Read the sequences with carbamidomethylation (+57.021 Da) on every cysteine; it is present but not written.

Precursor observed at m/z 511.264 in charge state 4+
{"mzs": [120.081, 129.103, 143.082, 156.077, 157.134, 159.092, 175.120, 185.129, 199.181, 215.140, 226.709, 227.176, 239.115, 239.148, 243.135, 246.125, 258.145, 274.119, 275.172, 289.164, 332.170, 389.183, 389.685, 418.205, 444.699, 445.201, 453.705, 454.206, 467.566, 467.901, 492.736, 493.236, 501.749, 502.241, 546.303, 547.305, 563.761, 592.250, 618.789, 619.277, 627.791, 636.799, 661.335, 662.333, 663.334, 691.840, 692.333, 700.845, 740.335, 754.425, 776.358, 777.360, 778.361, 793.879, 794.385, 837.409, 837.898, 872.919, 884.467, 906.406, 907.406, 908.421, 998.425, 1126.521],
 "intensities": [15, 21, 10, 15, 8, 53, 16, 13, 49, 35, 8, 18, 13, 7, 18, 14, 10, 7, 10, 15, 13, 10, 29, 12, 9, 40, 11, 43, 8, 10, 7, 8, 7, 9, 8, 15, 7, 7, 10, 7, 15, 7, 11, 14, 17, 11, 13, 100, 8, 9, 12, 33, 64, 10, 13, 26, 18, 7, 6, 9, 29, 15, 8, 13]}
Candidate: ILAASWPQNREDEEKQK
P(correct): 0.90
Modifications: none | Share of listed intensity explained: 34% | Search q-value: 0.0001 | Source protein: DNA repair protein complementing XP-C cells (XPC, Q01831) | Residues: 899-915 | Precursor neutral mass: 2041.027 Da
Identified fragments: 275.172 y2+, 700.845 y11++, 467.566 y11+++, 793.879 y12++, 837.409 y13++, 872.919 y14++, 227.176 b2+, 129.103 y1-H2O+, 258.145 y2-NH3+, 444.699 y7-NH3++, 691.840 y11-H2O++, 692.333 y11-NH3++, 199.181 a2+, 740.335 int. PQNRED, 159.092 imm. W, 467.901 y11+++ M+1, 794.385 y12++ M+1

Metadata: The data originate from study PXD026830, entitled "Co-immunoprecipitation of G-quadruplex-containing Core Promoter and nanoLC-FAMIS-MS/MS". Sample organism: Homo sapiens. The study asks how G-quadruplex structures in core promoter DNA influence transcription by identifying nuclear proteins that bind a biotin-labeled G4-forming core promoter DNA. Pull-downs with HEK293T nuclear extract were done with or without the G4-stabilizing ligand TMPyP4 (20 µM). Sample conditions: strain: HEK293T; material: nuclear extract; extract: pull-down with biotinylated G4-containing core promoter DNA; treatment: vehicle (DMSO). For digestion, trypsin was used. Instrument: Orbitrap Exploris 480 (fragmentation by HCD).